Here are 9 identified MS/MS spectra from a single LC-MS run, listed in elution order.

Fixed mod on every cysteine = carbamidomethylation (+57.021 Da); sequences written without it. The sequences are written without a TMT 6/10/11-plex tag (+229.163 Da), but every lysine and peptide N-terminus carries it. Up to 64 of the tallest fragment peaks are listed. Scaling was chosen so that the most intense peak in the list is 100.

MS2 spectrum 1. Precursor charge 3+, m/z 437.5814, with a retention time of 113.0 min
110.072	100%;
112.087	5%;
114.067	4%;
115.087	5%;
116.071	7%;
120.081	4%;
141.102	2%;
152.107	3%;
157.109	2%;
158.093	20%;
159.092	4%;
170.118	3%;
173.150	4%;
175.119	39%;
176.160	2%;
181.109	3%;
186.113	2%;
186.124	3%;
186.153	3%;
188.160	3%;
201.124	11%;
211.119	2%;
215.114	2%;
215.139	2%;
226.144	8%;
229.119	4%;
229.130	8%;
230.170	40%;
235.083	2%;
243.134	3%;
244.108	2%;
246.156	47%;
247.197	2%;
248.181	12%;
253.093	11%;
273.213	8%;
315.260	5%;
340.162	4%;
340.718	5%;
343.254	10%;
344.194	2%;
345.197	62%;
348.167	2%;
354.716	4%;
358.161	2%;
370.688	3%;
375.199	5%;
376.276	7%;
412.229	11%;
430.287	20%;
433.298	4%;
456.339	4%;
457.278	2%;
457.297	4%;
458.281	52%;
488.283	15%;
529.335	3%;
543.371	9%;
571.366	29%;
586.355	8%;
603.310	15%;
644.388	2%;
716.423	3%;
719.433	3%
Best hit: DLLHDIEAR (near certain)
Modifications: only the fixed ones | Intensity explained: 77% | Backbone bonds with an ion: 8 of 8 | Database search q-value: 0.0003 | Precursor neutral mass: 1309.722 Da
Peak assignments: {"y1": 175.119, "y2": 246.156, "y3": 375.199, "y4": 488.283, "y5": 603.310, "y6^2": 370.688, "b1": 345.197, "b2": 458.281, "b3": 571.366, "b4^2": 354.716, "b5^2": 412.229, "y1-H2O": 157.109, "y1-NH3": 158.093, "y2-NH3": 229.130, "a2": 430.287, "a3": 543.371, "int DI-CO": 201.124, "int IE-CO": 215.139, "int DI": 229.119, "int IE": 243.134, "int HD": 253.093, "int DIE": 358.161, "imm H": 110.072, "imm R-NH3": 112.087, "cleaved tag": 230.170}

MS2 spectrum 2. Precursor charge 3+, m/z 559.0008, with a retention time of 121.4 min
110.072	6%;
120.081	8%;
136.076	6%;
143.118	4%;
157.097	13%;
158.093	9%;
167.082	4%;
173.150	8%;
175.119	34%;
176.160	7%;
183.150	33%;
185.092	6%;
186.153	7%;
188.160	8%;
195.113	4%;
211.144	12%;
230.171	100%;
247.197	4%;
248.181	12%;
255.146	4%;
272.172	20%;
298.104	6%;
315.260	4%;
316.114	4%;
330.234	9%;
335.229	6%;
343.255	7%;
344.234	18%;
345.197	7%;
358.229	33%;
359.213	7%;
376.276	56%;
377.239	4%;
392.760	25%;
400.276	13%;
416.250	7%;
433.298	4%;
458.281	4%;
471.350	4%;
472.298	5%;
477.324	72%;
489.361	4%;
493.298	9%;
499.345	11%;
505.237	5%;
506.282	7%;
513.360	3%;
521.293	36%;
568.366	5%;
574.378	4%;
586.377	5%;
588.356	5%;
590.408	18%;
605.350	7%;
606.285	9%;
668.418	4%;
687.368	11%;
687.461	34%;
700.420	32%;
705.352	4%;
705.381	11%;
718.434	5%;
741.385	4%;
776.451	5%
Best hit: QYPSVSPPITK (near certain)
Modifications: only the fixed ones | Intensity explained: 61% | Backbone bonds with an ion: 8 of 10 | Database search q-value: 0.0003 | Precursor neutral mass: 1673.981 Da
Peak assignments: {"y1": 376.276, "y2": 477.324, "y3": 590.408, "y4": 687.461, "y4^2": 344.234, "y5^2": 392.760, "b1": 358.229, "b2": 521.293, "b4": 705.381, "y4-H2O^2": 335.229, "b4-H2O": 687.368, "a1": 330.234, "a2": 493.298, "int PS-CO": 157.097, "int PS-H2O": 167.082, "int PI-CO": 183.150, "int PS": 185.092, "int PP": 195.113, "int PI": 211.144, "imm Y": 136.076, "cleaved tag": 230.171}

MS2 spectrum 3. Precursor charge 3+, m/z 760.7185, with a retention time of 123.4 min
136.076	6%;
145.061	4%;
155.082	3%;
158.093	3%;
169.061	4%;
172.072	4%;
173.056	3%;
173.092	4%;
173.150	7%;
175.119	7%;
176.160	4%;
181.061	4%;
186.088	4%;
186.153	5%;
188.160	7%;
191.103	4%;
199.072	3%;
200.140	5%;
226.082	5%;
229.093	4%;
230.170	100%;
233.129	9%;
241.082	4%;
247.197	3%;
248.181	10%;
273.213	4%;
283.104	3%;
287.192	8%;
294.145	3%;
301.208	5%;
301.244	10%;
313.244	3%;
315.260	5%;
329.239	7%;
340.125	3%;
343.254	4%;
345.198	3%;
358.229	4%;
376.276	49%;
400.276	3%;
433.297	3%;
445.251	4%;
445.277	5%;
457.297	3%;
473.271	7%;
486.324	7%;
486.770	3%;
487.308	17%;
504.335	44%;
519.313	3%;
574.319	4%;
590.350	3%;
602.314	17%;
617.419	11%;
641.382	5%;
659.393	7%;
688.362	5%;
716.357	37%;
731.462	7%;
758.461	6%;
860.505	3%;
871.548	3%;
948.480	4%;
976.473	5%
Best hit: GWENPYSGDGQENIQK (near certain)
Modifications: only the fixed ones | Intensity explained: 64% | Backbone bonds with an ion: 10 of 15 | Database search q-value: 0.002 | Precursor neutral mass: 2279.134 Da
Peak assignments: {"y1": 376.276, "y2": 504.335, "y3": 617.419, "y4": 731.462, "y5": 860.505, "b1": 287.192, "b2": 473.271, "b3": 602.314, "b4": 716.357, "b6": 976.473, "y2-H2O": 486.324, "y2-NH3": 487.308, "a2": 445.277, "a3": 574.319, "a4": 688.362, "a6": 948.480, "int SG": 145.061, "int GQ-CO": 158.093, "int GD": 173.056, "int GQ": 186.088, "imm Y": 136.076, "cleaved tag": 230.170}

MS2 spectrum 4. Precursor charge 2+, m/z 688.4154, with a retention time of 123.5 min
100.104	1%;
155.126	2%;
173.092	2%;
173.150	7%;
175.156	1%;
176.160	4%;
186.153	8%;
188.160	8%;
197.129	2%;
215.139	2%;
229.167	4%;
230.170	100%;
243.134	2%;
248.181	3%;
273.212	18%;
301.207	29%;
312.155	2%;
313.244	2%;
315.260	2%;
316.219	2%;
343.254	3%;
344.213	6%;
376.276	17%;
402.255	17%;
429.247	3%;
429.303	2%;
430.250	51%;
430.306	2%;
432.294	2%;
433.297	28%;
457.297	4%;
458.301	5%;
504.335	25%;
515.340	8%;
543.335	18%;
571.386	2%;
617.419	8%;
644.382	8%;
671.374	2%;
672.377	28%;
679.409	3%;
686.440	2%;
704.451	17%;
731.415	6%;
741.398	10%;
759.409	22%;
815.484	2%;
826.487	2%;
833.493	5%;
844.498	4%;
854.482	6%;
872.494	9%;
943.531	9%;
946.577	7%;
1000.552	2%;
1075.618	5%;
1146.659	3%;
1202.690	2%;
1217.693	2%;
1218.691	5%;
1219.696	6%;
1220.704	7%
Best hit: AELESLAGK (near certain)
Modifications: only the fixed ones | Intensity explained: 83% | Backbone bonds with an ion: 8 of 8 | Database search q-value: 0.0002 | Precursor neutral mass: 1374.816 Da
Peak assignments: {"y1": 376.276, "y2": 433.297, "y3": 504.335, "y4": 617.419, "y5": 704.451, "y6": 833.493, "y7": 946.577, "y8": 1075.618, "b1": 301.207, "b2": 430.250, "b3": 543.335, "b4": 672.377, "b5": 759.409, "b6": 872.494, "b7": 943.531, "b8": 1000.552, "y5-H2O": 686.440, "y5-NH3^2": 344.213, "y6-H2O": 815.484, "b5-H2O": 741.398, "b6-H2O": 854.482, "a1": 273.212, "a2": 402.255, "a3": 515.340, "a4": 644.382, "a5": 731.415, "a6": 844.498, "parent-H2O^2": 679.409, "int EL-CO": 215.139, "int EL": 243.134, "cleaved tag": 230.170}

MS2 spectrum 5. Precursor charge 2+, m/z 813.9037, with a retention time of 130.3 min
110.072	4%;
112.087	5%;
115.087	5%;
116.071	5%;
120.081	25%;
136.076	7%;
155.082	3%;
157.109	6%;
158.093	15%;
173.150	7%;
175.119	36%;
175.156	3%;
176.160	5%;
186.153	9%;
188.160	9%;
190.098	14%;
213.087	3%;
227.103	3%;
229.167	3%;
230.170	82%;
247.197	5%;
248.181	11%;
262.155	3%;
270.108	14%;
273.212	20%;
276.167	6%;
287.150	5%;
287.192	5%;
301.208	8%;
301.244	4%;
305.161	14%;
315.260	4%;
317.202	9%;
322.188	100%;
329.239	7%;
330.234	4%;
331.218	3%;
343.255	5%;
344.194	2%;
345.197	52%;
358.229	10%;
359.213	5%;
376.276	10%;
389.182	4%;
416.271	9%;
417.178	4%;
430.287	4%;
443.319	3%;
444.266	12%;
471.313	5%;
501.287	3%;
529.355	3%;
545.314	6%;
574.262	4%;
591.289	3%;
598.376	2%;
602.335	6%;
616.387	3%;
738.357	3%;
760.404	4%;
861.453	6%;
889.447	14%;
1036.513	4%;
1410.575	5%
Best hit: DVTGTGEFPGDFR (near certain)
Modifications: only the fixed ones | Intensity explained: 66% | Backbone bonds with an ion: 9 of 12 | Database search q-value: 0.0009 | Precursor neutral mass: 1625.793 Da
Peak assignments: {"y1": 175.119, "y2": 322.188, "y5": 591.289, "y6": 738.357, "b1": 345.197, "b2": 444.266, "b3": 545.314, "b4": 602.335, "b6": 760.404, "b7": 889.447, "b8": 1036.513, "y1-H2O": 157.109, "y1-NH3": 158.093, "y2-NH3": 305.161, "y5-NH3": 574.262, "a1": 317.202, "a2": 416.271, "a7": 861.453, "int PG": 155.082, "int PGD": 270.108, "int FPGD": 417.178, "imm R-NH3": 112.087, "imm F": 120.081, "cleaved tag": 230.170}

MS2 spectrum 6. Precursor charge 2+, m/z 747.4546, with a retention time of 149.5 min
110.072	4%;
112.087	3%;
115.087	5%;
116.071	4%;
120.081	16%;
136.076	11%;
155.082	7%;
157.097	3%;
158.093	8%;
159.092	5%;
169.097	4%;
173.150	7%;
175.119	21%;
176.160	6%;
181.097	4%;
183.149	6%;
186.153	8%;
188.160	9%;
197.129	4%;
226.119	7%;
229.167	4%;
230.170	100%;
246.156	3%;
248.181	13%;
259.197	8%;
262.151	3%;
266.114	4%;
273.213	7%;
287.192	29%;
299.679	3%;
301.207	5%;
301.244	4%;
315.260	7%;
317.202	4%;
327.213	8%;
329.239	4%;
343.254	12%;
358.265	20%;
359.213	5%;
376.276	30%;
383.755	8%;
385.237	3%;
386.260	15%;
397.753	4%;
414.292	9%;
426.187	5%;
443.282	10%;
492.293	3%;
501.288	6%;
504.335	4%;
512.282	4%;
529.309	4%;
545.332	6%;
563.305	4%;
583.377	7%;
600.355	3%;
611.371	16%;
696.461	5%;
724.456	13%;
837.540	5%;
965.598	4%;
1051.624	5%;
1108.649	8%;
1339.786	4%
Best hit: GVGPALIQGPLSR (near certain)
Modifications: only the fixed ones | Intensity explained: 52% | Backbone bonds with an ion: 9 of 12 | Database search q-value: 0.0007 | Precursor neutral mass: 1492.895 Da
Peak assignments: {"y1": 175.119, "y2": 262.151, "y5": 529.309, "y10": 1051.624, "y11": 1108.649, "b1": 287.192, "b2": 386.260, "b3": 443.282, "b5": 611.371, "b6": 724.456, "b7": 837.540, "b8": 965.598, "y1-NH3": 158.093, "y5-NH3": 512.282, "a1": 259.197, "a2": 358.265, "a5": 583.377, "a6": 696.461, "int GPA": 226.119, "imm R-NH3": 112.087, "cleaved tag": 230.170}

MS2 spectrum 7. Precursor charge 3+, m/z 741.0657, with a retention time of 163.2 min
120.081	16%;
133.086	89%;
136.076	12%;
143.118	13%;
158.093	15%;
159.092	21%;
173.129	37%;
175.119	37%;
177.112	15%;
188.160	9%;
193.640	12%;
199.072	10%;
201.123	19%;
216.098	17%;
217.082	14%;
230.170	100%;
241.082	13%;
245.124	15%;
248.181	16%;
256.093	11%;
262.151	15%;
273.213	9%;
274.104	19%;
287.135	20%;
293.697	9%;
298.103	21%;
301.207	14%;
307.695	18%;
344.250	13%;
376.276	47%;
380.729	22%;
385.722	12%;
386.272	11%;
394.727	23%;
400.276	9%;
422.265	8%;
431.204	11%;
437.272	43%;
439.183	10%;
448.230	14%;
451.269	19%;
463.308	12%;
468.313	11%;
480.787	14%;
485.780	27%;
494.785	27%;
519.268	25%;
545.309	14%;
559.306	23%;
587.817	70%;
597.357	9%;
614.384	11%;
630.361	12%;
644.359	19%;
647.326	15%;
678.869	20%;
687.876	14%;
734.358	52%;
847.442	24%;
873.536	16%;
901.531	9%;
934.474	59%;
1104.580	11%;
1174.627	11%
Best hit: RVESSLSEGLSLSQAWSR (near certain)
Modifications: only the fixed ones | Intensity explained: 68% | Backbone bonds with an ion: 15 of 17 | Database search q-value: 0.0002 | Precursor neutral mass: 2220.175 Da
Peak assignments: {"y1": 175.119, "y2": 262.151, "y3": 448.230, "y4": 519.268, "y5": 647.326, "y6": 734.358, "y7": 847.442, "y8": 934.474, "y10": 1104.580, "b1": 386.272, "b1^2": 193.640, "b3": 614.384, "b3^2": 307.695, "b5^2": 394.727, "b6": 901.531, "b6^2": 451.269, "b7^2": 494.785, "b8^2": 559.306, "b9": 1174.627, "b9^2": 587.817, "b10^2": 644.359, "b11^2": 687.876, "y1-NH3": 158.093, "y2-NH3": 245.124, "y3-NH3": 431.204, "b2-NH3": 468.313, "b3-NH3": 597.357, "b5-H2O^2": 385.722, "b7-H2O^2": 485.780, "b11-H2O^2": 678.869, "a6": 873.536, "int SL-CO": 173.129, "int ES-H2O": 199.072, "int SL": 201.123, "int SQ": 216.098, "int ES": 217.082, "int SEG-H2O": 256.093, "int SEG": 274.104, "int SQA": 287.135, "imm W": 159.092, "cleaved tag": 230.170}

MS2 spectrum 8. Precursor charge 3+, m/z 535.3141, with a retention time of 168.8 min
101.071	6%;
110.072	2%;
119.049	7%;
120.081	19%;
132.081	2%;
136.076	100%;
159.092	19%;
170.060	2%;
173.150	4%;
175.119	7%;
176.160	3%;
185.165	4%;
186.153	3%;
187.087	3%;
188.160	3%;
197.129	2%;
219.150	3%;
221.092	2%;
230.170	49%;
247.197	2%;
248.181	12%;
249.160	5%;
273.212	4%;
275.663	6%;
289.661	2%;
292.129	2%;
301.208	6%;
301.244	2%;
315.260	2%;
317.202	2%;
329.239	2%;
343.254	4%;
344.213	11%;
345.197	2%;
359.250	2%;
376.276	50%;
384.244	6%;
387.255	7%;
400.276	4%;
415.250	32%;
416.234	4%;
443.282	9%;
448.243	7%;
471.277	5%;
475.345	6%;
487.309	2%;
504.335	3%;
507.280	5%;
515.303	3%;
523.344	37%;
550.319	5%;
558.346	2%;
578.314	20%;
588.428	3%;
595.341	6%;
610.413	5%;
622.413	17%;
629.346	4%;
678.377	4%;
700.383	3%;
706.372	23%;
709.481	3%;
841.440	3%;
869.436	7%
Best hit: NAYQYIVFK (near certain)
Modifications: only the fixed ones | Intensity explained: 68% | Backbone bonds with an ion: 8 of 8 | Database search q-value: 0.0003 | Precursor neutral mass: 1602.920 Da
Peak assignments: {"y1": 376.276, "y2": 523.344, "y3": 622.413, "y7^2": 595.341, "b1": 344.213, "b2": 415.250, "b3": 578.314, "b4": 706.372, "b5": 869.436, "y1-NH3": 359.250, "a2": 387.255, "a3": 550.319, "a4": 678.377, "a5": 841.440, "int YQ": 292.129, "imm Q": 101.071, "imm F": 120.081, "imm Y": 136.076, "cleaved tag": 230.170}

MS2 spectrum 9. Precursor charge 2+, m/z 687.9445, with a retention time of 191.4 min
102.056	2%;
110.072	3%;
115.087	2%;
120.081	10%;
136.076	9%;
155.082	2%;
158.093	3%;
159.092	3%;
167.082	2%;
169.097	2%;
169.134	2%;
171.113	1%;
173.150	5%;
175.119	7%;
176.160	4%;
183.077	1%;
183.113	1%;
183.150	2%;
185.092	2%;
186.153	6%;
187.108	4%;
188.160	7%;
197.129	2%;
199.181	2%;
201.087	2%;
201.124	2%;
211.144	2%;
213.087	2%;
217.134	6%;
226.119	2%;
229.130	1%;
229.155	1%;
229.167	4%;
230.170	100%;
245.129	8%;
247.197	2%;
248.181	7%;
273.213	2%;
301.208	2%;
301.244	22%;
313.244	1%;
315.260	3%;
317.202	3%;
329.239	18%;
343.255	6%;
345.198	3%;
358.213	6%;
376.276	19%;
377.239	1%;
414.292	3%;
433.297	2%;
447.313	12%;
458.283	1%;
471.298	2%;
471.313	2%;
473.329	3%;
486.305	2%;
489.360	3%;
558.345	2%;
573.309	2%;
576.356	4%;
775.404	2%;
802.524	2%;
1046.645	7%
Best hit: VPFLLEAK (near certain)
Modifications: only the fixed ones | Intensity explained: 58% | Backbone bonds with an ion: 5 of 7 | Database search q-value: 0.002 | Precursor neutral mass: 1373.874 Da
Peak assignments: {"y1": 376.276, "y2": 447.313, "y3": 576.356, "y5": 802.524, "y7": 1046.645, "b1": 329.239, "y3-H2O": 558.345, "a1": 301.244, "int PFL": 358.213, "int PFLL": 471.298, "imm E": 102.056, "imm F": 120.081, "cleaved tag": 230.170}

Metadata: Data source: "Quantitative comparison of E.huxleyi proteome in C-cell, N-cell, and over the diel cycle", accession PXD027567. Organism: Emiliania huxleyi. Protease used: trypsin. Note that the data were acquired on Q Exactive HF with HCD fragmentation.